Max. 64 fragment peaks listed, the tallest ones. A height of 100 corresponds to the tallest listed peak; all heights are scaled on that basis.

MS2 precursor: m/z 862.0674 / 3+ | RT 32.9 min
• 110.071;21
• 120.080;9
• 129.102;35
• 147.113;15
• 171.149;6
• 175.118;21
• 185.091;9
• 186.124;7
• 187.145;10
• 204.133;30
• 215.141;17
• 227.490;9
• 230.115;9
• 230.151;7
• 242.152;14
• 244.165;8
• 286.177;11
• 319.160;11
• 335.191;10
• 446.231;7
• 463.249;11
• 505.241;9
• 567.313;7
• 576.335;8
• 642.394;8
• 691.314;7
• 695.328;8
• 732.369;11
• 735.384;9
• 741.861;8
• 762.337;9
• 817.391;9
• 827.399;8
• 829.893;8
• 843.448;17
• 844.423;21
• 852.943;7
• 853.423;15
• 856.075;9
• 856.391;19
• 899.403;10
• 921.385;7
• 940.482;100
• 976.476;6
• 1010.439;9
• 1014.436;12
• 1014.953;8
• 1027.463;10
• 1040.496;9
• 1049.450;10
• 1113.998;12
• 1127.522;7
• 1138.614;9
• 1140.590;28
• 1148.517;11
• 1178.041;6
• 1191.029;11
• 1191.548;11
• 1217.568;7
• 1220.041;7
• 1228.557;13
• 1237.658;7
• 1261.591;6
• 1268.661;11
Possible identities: unknown
Neutral mass: 2583.180 Da

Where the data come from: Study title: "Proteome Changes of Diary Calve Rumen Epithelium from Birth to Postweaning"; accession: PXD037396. The sample was prepared from Bos taurus. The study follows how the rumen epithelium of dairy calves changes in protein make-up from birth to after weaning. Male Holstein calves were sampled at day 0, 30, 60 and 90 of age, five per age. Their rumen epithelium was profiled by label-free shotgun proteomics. Conditions of this sample: strain: Holstein; material: rumen epithelium. Proteins were proteolysed with trypsin. The measurements used Q Exactive HF as the mass spectrometer and HCD for fragmentation.